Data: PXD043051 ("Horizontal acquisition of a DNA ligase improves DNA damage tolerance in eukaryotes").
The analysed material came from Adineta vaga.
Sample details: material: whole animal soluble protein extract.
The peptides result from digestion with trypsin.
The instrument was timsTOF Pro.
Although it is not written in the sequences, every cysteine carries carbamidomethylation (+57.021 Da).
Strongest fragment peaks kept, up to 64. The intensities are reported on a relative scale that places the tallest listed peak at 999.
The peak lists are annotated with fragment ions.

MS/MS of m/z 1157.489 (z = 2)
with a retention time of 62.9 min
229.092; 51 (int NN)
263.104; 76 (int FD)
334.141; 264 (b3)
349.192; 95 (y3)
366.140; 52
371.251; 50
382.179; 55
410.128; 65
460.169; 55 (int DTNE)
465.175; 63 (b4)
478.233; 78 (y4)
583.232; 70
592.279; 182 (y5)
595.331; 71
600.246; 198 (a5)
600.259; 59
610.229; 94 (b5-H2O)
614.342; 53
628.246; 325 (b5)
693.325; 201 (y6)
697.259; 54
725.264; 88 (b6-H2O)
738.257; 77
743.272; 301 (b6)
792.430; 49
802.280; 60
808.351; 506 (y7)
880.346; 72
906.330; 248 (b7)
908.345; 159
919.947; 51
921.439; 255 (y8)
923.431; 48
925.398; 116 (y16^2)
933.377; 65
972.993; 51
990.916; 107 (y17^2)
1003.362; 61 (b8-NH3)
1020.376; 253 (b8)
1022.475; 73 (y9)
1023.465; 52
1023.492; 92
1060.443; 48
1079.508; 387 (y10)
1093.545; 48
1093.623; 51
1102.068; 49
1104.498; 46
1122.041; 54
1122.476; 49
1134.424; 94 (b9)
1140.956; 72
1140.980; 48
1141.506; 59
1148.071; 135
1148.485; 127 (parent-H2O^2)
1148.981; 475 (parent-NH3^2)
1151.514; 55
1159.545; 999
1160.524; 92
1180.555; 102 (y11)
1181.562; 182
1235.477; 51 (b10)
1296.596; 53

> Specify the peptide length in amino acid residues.
The peptide is 20 residues long.

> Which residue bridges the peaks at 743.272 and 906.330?
The observed gap, 163.058, agrees with the residue mass of tyrosine (Y), 163.063.

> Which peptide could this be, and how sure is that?
1. AFDMYDYNNTGTIDTNEMAK, 99%

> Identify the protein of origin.
EF-hand domain-containing protein (EDS130_LOCUS6691, A0A813V7W7, Adineta ricciae), residues 110 to 129 (other genes whose proteins hold it: 1).

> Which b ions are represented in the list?
b3, b4, b5, b6, b7, b8, b9 and b10.

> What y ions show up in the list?
y3, y4, y5, y6, y7, y8, y9, y10, y11, y16 and y17.

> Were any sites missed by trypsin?
Zero.